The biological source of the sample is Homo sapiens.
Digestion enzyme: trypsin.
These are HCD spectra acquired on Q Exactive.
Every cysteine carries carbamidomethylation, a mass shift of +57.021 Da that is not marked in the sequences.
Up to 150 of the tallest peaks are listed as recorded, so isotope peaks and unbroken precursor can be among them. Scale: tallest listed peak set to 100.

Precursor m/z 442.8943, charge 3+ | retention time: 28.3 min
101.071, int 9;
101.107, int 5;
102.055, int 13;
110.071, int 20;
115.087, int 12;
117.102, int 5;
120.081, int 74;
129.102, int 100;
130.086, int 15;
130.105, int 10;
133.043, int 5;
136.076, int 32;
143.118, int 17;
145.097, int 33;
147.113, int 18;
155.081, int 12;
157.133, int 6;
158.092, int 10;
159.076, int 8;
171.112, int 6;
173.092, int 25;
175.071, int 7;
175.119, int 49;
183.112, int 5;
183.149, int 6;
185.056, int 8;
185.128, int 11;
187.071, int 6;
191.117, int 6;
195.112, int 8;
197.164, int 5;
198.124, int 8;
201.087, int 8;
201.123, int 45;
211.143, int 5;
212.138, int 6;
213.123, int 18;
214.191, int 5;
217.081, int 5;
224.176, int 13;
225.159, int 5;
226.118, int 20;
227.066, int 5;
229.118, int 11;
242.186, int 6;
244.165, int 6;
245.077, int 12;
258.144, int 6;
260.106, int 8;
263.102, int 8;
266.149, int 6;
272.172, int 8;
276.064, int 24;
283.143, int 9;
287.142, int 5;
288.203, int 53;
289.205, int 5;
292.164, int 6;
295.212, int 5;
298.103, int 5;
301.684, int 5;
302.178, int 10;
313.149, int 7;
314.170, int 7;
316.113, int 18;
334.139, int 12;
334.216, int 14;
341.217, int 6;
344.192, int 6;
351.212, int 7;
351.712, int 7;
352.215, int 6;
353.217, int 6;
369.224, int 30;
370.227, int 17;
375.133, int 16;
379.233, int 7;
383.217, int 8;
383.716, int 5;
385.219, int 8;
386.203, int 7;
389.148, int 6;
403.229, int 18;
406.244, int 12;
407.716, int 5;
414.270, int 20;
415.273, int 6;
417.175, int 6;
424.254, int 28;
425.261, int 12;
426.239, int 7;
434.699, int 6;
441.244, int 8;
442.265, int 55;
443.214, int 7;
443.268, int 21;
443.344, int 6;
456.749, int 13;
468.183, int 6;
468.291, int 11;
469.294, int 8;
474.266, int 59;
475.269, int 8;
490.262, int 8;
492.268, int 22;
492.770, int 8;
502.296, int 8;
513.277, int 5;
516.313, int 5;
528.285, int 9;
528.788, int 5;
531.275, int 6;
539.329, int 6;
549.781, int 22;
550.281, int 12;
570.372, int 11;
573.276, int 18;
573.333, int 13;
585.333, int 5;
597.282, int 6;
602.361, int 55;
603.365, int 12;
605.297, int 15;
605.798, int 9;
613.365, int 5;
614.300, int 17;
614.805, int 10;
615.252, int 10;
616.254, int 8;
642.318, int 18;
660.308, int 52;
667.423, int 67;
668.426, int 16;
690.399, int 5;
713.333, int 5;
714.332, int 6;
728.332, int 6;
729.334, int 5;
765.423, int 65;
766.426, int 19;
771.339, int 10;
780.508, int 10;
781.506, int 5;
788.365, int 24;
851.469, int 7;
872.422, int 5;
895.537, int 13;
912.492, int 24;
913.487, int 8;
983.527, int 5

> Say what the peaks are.
* 101.107 = imm K
* 102.055 = imm E
* 120.081 = imm F
* 136.076 = imm Y
* 158.092 = y_1-NH3
* 175.119 = y_1
* 201.123 = a_2
* 229.118 = b_2
* 288.203 = y_2
* 289.205 = y_2 M+1
* 298.103 = int. EDA-H2O
* 301.684 = y_5++
* 316.113 = int. EDA
* 334.139 = int. DAF
* 383.217 = y_6++
* 383.716 = y_6++ M+1
* 456.749 = y_7++
* 474.266 = y_4
* 475.269 = y_4 M+1
* 492.268 = y_8++
* 492.770 = y_8++ M+1
* 549.781 = y_9++
* 550.281 = y_9++ M+1
* 585.333 = y_5-NH3
* 602.361 = y_5
* 603.365 = y_5 M+1
* 605.297 = y_10-H2O++
* 605.798 = y_10-H2O++ M+1
* 614.300 = y_10++
* 614.805 = y_10++ M+1
* 765.423 = y_6
* 766.426 = y_6 M+1
* 912.492 = y_7
* 913.487 = y_7 M+1
* 983.527 = y_8

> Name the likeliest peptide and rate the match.
VEDAFYKGELR - confident
Apparently also in the isolation window: DSAHGFLKVPPR [z=3] - y_2 272.172, y_3 369.224, b_5 468.183, y_4 468.291, b_6 615.252, b_7 728.332